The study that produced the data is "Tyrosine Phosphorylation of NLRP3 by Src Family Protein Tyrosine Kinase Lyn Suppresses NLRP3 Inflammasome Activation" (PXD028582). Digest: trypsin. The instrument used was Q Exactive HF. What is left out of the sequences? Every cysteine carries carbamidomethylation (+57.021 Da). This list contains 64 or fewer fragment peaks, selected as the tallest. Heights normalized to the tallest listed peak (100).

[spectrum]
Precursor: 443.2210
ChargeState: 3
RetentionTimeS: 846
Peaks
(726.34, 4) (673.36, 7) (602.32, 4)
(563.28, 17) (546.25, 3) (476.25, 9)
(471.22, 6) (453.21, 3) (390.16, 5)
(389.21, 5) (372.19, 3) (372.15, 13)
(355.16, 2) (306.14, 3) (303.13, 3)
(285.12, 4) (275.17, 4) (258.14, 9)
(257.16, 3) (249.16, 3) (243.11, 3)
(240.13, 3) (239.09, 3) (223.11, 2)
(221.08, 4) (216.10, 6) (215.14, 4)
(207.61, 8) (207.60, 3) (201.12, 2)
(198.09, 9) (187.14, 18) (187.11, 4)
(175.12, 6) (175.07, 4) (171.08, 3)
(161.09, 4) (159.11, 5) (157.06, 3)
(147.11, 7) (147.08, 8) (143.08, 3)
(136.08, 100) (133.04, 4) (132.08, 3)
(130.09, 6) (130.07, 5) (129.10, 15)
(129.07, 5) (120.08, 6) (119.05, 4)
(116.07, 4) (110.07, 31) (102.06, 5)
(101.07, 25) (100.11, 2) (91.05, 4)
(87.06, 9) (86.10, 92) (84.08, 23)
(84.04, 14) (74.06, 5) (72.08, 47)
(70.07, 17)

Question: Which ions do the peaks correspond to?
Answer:
mz,ion
147.11,y1 +K
74.06,y1(2+)
275.17,y2 +Q
389.21,y3 +N
476.25,y4 +S
563.28,y5 +S
726.34,y6 +Y
175.07,b2 +SS
303.13,b3 +Q
390.16,b4 +S
129.10,y1-H2O
130.09,y1-NH3
257.16,y2-H2O
258.14,y2-NH3
372.19,y3-NH3
546.25,y5-NH3
355.16,y6-NH3(2+)
157.06,b2-H2O
285.12,b3-H2O
372.15,b4-H2O
471.22,b5-H2O
147.08,a2
159.11,int. SV-CO
187.11,int. SV
198.09,int. SQ-H2O
216.10,int. SQ
243.11,int. NQ
72.08,imm. V
84.04,imm. Q-NH3
84.08,imm. K-NH3
86.10,imm. L/I
87.06,imm. N
101.07,imm. Q
136.08,imm. Y

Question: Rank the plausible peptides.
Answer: SSQSVLYSSNQK
Confidence in the match: 0.99

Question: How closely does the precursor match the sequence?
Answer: The calculated m/z comes out at 443.2211, for an error of -0.3 ppm.